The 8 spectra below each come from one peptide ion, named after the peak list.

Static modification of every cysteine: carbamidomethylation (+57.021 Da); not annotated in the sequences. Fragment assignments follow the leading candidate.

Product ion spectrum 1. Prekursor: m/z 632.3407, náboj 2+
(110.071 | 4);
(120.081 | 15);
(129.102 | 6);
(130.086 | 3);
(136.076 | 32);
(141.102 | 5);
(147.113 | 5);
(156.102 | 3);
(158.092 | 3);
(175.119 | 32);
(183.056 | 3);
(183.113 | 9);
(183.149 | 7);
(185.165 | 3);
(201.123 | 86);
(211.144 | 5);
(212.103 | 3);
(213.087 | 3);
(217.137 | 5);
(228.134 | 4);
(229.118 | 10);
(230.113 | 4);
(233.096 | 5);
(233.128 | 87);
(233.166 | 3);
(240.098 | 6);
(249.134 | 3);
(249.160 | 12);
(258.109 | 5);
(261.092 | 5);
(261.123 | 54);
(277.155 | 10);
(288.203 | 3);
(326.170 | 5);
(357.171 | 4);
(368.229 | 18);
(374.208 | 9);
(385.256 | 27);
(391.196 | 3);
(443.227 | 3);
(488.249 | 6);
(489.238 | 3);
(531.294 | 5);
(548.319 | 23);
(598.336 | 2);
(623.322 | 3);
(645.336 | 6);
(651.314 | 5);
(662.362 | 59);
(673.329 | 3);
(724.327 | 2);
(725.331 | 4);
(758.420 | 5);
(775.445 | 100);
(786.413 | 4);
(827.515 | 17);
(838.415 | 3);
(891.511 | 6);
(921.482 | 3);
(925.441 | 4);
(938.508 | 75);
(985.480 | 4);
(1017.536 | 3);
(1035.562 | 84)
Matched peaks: immonium Y = 136.076, y1-NH3 = 158.092, y1 = 175.119, LP-CO internal = 183.149, a2 = 201.123, LP internal = 211.144, LN internal = 228.134, b2 = 229.118, PY-CO internal = 233.128, YL-CO internal = 249.160, PY internal = 261.123, YL internal = 277.155, y2 = 288.203, b3 = 326.170, y3-NH3 = 368.229, LPY internal = 374.208, y3 = 385.256, YLN internal = 391.196, PYLN internal = 488.249, b4 = 489.238, y4-NH3 = 531.294, y4 = 548.319, y5-NH3 = 645.336, PYLNY internal = 651.314, y5 = 662.362, y6-NH3 = 758.420, y6 = 775.445, y7-NH3 = 921.482, y7 = 938.508, y8 = 1035.562
Ranked matches: {"DLPYLNYPIR": "very strong, 99%"}
Molecular formula: C60H90N14O16; Theoretical neutral mass: 1262.6659 Da; Bond coverage: 8 of 9; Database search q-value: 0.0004; Neutral mass: 1262.667 Da

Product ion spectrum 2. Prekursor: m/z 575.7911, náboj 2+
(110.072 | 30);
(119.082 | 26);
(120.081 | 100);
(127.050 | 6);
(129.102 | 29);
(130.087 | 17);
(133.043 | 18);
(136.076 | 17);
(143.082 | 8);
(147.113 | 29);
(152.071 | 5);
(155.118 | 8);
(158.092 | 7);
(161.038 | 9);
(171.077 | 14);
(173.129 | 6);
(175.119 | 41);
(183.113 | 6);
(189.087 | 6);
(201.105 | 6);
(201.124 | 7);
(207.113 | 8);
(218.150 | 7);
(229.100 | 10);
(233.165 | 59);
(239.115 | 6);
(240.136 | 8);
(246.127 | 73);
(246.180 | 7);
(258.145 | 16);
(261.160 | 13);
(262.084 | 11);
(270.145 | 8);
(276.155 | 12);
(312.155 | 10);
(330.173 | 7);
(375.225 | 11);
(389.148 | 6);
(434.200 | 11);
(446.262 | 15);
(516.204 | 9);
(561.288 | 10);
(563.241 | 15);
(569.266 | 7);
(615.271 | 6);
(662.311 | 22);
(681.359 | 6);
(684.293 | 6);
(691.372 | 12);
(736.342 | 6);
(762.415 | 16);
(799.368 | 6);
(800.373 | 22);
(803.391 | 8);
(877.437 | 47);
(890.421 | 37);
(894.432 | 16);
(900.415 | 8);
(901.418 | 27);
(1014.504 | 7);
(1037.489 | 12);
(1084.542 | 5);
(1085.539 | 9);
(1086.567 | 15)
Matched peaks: immonium F = 120.081, y1-H2O = 129.102, y1-NH3 = 130.087, y1 = 147.113, a2 = 233.165, y2-H2O = 258.145, b2 = 261.160, y2 = 276.155, y3 = 375.225, y4 = 446.262, y5 = 561.288, y7 = 803.391, y8 = 890.421, y9 = 1037.489
Ranked matches: {"IFSNQDAVEK": "very strong, 99%"}
Molecular formula: C50H79N13O18; Theoretical neutral mass: 1149.5666 Da; Bond coverage: 8 of 9; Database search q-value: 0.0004; Neutral mass: 1149.568 Da

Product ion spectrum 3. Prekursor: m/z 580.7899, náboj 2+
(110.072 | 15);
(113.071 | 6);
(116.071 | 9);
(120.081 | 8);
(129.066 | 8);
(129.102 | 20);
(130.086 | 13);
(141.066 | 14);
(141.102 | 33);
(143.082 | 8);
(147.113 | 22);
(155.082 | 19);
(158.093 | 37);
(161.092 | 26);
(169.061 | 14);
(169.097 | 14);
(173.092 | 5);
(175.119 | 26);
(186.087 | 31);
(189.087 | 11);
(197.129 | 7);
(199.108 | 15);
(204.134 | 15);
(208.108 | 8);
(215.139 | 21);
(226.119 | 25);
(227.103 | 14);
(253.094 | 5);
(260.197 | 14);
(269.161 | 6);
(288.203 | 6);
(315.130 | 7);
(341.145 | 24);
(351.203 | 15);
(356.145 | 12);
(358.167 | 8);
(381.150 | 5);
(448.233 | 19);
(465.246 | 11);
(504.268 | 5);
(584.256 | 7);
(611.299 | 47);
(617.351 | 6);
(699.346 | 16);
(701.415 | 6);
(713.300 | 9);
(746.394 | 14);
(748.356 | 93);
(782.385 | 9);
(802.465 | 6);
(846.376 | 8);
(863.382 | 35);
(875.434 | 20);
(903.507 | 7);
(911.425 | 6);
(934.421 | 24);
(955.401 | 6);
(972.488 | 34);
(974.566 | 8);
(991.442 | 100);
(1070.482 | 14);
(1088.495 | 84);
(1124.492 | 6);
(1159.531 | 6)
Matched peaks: y1-H2O = 129.102, y1-NH3 = 130.086, y1 = 147.113, a2 = 161.092, b2 = 189.087, y2 = 260.197, y4 = 504.268, y5 = 617.351, y6 = 746.394, y7 = 875.434, y8 = 972.488
Ranked matches: {"TSPEELDEIK": "strong, 90%"}
Molecular formula: C49H81N11O21; Theoretical neutral mass: 1159.5608 Da; Bond coverage: 7 of 9; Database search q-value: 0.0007; Neutral mass: 1159.565 Da

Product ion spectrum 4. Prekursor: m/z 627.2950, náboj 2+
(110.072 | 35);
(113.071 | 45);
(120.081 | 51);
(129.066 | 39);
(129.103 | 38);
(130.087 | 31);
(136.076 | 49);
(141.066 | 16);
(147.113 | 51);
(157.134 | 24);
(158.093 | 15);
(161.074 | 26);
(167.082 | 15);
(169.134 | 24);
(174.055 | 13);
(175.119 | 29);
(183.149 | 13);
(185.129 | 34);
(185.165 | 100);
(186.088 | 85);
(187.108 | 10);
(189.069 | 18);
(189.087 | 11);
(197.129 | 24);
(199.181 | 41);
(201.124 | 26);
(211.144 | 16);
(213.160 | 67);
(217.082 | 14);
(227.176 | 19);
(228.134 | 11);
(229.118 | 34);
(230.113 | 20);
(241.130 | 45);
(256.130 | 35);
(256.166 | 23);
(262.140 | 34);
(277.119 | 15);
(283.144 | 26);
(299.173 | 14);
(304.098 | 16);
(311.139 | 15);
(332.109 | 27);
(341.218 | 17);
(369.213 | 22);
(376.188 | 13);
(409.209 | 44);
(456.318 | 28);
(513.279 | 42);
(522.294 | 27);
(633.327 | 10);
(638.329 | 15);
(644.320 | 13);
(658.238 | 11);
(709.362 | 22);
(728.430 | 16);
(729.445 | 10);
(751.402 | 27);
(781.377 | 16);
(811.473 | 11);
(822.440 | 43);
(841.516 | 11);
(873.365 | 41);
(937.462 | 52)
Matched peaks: immonium F = 120.081, b2 = 129.066, y1-H2O = 129.103, y1-NH3 = 130.087, y1 = 147.113, a3 = 158.093, b3 = 186.088, y2 = 262.140, GMD internal = 304.098, LFD internal = 376.188, y3 = 409.209, y4 = 522.294, y5-NH3 = 633.327, y6 = 751.402, y7 = 822.440, y8 = 937.462
Ranked matches: {"GAGMDATQLFDK": "very strong, 99%"}
Molecular formula: C53H84N14O19S; Theoretical neutral mass: 1252.5758 Da; Bond coverage: 9 of 11; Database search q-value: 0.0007; Neutral mass: 1252.575 Da

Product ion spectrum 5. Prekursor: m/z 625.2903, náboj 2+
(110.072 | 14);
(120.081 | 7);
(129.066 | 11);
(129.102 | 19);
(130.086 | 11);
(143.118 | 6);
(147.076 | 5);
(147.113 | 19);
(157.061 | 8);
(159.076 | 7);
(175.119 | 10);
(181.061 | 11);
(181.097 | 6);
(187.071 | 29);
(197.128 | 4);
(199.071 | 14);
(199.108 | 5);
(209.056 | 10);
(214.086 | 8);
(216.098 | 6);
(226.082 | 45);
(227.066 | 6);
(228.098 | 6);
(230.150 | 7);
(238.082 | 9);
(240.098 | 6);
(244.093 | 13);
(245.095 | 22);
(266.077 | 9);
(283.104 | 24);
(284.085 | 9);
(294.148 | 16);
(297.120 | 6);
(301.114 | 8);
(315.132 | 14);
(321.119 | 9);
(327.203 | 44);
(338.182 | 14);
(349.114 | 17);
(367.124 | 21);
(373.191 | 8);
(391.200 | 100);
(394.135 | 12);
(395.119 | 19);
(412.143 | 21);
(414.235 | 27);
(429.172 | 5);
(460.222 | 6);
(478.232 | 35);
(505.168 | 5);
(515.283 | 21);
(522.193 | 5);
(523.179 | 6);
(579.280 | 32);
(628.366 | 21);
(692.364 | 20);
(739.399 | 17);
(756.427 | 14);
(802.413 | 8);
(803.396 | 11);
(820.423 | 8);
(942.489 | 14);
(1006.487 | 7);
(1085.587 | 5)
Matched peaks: y1-H2O = 129.102, y1-NH3 = 130.086, y1 = 147.113, GE-CO internal = 159.076, GE internal = 187.071, a2 = 216.098, b2-H2O = 226.082, b2-NH3 = 227.066, y2-CH4SO = 230.150, b2 = 244.093, PM[Oxidation] internal = 245.095, b3-H2O = 283.104, b3-NH3 = 284.085, y2 = 294.148, GEQ-H2O internal = 297.120, b3 = 301.114, GEQ internal = 315.132, y3-CH4SO = 327.203, y3-H2O = 373.191, y3 = 391.200, b4-H2O = 412.143, y4-CH4SO = 414.235, NGEQ internal = 429.172, y4-H2O = 460.222, y4 = 478.232, y5-CH4SO = 515.283, y5 = 579.280, y6-CH4SO = 628.366, y6 = 692.364, y7-CH4SO = 756.427, y7-H2O = 802.413, y7-NH3 = 803.396, y7 = 820.423, y9-CH4SO = 942.489, y9 = 1006.487
Ranked matches: {"ENGEQLTSPM[Oxidation]K": "very strong, 99%"}
Molecular formula: C50H84N14O21S; Theoretical neutral mass: 1248.5656 Da; Bond coverage: 9 of 10; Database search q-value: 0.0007; Neutral mass: 1248.566 Da

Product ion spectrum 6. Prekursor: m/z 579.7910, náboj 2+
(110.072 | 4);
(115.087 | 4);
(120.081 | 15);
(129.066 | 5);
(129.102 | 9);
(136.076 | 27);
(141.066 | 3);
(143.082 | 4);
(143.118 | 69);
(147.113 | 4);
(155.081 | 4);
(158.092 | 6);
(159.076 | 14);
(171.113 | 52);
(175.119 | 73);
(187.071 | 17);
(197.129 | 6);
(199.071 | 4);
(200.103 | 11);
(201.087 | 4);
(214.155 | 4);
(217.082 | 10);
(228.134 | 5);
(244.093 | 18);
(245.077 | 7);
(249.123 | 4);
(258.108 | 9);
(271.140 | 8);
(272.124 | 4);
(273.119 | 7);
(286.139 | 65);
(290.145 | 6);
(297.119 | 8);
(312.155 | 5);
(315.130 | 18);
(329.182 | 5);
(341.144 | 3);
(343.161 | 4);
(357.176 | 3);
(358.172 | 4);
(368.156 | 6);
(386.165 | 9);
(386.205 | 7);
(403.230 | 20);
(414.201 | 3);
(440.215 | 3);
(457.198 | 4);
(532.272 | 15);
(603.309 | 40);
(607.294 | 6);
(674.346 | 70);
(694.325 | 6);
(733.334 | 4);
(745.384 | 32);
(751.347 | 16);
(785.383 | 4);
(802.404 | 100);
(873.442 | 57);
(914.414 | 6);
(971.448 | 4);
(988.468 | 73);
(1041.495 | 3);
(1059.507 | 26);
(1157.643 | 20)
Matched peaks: AA-CO internal = 115.087, AG internal = 129.066, AA internal = 143.082, a2 = 143.118, y1-NH3 = 158.092, AD-CO internal = 159.076, b2 = 171.113, y1 = 175.119, AD internal = 187.071, AGA internal = 200.103, AE internal = 201.087, DAG internal = 244.093, ADA internal = 258.108, AGAA internal = 271.140, AAE internal = 272.124, y2-NH3 = 273.119, b3 = 286.139, y2 = 290.145, ADAG internal = 315.130, a4 = 329.182, AAAE internal = 343.161, b4 = 357.176, y3-NH3 = 386.205, y3 = 403.230, b5 = 414.201, y4 = 532.272, y5 = 603.309, y6 = 674.346, y7 = 745.384, y8-NH3 = 785.383, y8 = 802.404, y9 = 873.442, y10-NH3 = 971.448, y10 = 988.468, y11-H2O = 1041.495, y11 = 1059.507
Ranked matches: {"VADAGAAAELDR": "very strong, 99%"}
Molecular formula: C47H79N15O19; Theoretical neutral mass: 1157.5677 Da; Bond coverage: 11 of 11; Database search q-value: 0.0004; Neutral mass: 1157.567 Da

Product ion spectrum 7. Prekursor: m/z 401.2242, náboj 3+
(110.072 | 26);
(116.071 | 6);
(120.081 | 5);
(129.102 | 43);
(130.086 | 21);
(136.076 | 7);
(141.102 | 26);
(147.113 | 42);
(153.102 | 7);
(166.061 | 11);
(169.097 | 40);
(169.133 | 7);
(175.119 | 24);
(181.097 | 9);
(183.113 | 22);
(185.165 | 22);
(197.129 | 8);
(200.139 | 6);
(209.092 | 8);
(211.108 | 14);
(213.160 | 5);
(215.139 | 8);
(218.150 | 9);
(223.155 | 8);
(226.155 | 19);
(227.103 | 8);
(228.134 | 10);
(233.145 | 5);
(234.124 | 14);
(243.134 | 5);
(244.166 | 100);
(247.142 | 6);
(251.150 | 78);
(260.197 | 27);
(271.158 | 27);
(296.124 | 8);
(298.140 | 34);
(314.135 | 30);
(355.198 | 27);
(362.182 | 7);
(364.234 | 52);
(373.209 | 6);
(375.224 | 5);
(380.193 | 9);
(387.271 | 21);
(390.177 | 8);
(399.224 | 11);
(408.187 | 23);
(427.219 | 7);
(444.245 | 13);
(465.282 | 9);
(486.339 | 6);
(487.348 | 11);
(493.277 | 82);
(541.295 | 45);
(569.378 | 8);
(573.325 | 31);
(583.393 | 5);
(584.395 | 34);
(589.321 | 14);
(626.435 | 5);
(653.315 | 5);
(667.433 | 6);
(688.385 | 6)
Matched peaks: immonium H = 110.072, y1-H2O = 129.102, y1-NH3 = 130.086, PA-CO internal = 141.102, y1 = 147.113, PA internal = 169.097, EP-H2O internal = 209.092, LE-CO internal = 215.139, a2 = 223.155, y2-H2O = 226.155, EP internal = 227.103, LE internal = 243.134, y2 = 244.166, b4++ = 247.142, b2 = 251.150, EPA internal = 298.140, y7++ = 355.198, HLE-H2O internal = 362.182, b3 = 364.234, y3 = 373.209, HLE internal = 380.193, y4-NH3 = 427.219, y4 = 444.245, a4 = 465.282, b4 = 493.277, y5 = 541.295
Ranked matches: {"LHLEPAPAEPK": "very strong, 99%"}
Molecular formula: C55H88N14O16; Theoretical neutral mass: 1200.6503 Da; Bond coverage: 8 of 10; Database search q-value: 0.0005; Neutral mass: 1200.651 Da

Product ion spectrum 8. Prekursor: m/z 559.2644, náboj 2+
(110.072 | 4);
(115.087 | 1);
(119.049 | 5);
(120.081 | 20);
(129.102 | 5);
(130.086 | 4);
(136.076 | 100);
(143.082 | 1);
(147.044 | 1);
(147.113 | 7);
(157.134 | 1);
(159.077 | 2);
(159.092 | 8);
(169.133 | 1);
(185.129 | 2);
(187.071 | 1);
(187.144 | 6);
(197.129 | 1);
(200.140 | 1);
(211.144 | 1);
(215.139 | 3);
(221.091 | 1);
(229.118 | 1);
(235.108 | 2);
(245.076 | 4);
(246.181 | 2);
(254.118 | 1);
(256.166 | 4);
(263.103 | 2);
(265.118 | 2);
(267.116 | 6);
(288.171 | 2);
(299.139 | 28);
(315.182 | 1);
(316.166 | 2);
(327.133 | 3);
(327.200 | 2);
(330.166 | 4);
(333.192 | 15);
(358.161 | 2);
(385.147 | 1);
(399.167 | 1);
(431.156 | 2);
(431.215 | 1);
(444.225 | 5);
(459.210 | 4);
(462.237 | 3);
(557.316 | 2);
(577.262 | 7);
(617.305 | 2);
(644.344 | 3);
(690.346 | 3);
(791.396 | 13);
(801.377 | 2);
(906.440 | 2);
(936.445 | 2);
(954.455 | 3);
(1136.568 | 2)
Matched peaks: y1-H2O = 129.102, y1-NH3 = 130.086, immonium Y = 136.076, y1 = 147.113, immonium W = 159.092, TI-CO internal = 187.144, TI-H2O internal = 197.129, TI internal = 215.139, ID internal = 229.118, DE internal = 245.076, YT internal = 265.118, a2 = 299.139, y2-H2O = 315.182, y2-NH3 = 316.166, b2 = 327.133, TID internal = 330.166, y2 = 333.192, IDE internal = 358.161, DEW internal = 431.156, y3-H2O = 444.225, TIDE internal = 459.210, y3 = 462.237, y4 = 577.262, y5 = 690.346, y6 = 791.396, y7-H2O = 936.445, y7 = 954.455
Ranked matches: {"YYTIDEWK": "very strong, 99%"}
Molecular formula: C54H72N10O16; Theoretical neutral mass: 1116.5128 Da; Bond coverage: 7 of 7; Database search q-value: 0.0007; Neutral mass: 1116.514 Da

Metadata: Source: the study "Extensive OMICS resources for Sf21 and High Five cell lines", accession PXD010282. The study's record names Spodoptera frugiperda and Trichoplusia ni. The peptides come from proteins digested with trypsin. The peak lists were processed by MaxQuant, which moves fragments of known charge to their 1+ m/z.